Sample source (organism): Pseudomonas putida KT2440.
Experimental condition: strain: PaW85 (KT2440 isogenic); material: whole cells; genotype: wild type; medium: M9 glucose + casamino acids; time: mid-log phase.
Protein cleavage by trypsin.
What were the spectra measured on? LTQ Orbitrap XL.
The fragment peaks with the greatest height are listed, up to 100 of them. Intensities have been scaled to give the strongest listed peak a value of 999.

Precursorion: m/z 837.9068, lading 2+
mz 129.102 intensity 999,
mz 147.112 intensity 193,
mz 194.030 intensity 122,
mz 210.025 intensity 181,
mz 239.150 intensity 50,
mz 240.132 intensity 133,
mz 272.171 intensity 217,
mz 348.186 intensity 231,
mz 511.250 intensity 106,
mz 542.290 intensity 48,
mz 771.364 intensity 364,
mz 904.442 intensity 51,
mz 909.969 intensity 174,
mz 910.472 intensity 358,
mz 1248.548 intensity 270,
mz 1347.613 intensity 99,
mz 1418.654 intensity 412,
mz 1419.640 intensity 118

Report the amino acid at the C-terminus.
Lysine, written K.

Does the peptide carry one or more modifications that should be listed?
No, there is none to report.

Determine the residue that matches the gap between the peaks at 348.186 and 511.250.
A difference of 163.064 is observed; it matches tyrosine (Y), residue mass 163.063.

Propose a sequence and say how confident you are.
KQAVDFTNPYYSNK
Assignment confidence: 0.99

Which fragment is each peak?
129.102 (y1-H2O), 147.112 (y1), 239.150 (b2-H2O), 240.132 (b2-NH3), 348.186 (y3), 511.250 (y4), 542.290 (b5), 771.364 (y6), 904.442 (b8), 1248.548 (y10), 1347.613 (y11), 1418.654 (y12)